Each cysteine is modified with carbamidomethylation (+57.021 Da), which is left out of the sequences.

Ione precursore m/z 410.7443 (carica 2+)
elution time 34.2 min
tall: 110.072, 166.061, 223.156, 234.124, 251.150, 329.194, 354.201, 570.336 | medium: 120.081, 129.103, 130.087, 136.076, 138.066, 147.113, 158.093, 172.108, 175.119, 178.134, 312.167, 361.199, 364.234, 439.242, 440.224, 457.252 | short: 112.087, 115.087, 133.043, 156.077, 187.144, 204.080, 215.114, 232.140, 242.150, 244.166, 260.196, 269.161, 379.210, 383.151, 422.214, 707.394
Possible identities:
#1 LHLQPGR [confident]
Mods: none
Chemical formula: C36H61N13O9
Calculated monoisotopic mass: 819.4715 Da
Precursor error: +3.1 ppm
Matched intensity: 71%
Bonds covered: 6 of 6
Source protein: Inter-alpha-trypsin inhibitor heavy chain 2 (ITIH2, F7DAF6)
Residues: 198-204
Assigned peaks: 110.072 imm(H) | 112.087 imm(R-17) | 158.093 y(1)-17 | 175.119 y(1) | 215.114 y(2)-17 | 223.156 a(2) | 232.140 y(2) | 242.150 LQ internal | 251.150 b(2) | 312.167 y(3)-17 | 329.194 y(3) | 354.201 y(6)^2 | 364.234 b(3) | 379.210 HLQ internal | 439.242 y(4)-18 | 440.224 y(4)-17 | 457.252 y(4) | 570.336 y(5) | 707.394 y(6)

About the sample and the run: The biological material was derived from Equus caballus. Sample details: material: synovial fluid; extract: ProteoMiner depleted. The protease used was trypsin. The peptides were measured on Q Exactive.